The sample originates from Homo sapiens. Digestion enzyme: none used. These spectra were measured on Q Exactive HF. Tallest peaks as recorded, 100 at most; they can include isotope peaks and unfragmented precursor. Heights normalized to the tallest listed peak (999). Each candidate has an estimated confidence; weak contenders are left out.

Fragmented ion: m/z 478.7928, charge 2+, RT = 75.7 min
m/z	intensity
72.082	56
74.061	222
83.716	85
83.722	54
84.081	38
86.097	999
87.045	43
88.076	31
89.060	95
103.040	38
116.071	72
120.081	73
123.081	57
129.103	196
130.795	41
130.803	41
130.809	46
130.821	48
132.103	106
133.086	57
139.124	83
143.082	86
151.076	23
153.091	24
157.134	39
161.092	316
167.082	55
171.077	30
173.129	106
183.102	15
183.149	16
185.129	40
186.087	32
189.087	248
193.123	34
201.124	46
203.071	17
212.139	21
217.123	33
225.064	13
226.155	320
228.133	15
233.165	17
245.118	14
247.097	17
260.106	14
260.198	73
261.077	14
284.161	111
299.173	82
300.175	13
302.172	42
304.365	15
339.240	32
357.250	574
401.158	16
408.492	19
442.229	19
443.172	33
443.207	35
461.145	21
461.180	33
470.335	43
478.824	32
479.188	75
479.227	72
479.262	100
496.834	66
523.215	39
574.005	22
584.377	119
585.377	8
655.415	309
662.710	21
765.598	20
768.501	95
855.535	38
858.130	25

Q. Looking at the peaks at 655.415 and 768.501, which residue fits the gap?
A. The interval measures 113.086 and matches leucine or isoleucine (L/I), residue mass 113.084.

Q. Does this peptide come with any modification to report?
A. No, none.

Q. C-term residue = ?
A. L/I (leucine or isoleucine).

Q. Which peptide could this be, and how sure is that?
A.
* TSIANLPKL - 99%

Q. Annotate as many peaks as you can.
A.
132.103 → y1
260.198 → y2
357.250 → y3
470.335 → y4
584.377 → y5
655.415 → y6
768.501 → y7
855.535 → y8
189.087 → b2
302.172 → b3
339.240 → y3-H2O
171.077 → b2-H2O
284.161 → b3-H2O
74.061 → a1
161.092 → a2
157.134 → int. IA-CO
173.129 → int. SI-CO
185.129 → int. IA
186.087 → int. AN
201.124 → int. SI
226.155 → int. PK
228.133 → int. NL
299.173 → int. IAN
84.081 → immonium K-NH3
86.097 → immonium L/I
300.175 → int. IAN iso1
585.377 → y5 iso1

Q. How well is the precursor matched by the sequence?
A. Calc. m/z 478.7924, error +0.9 ppm.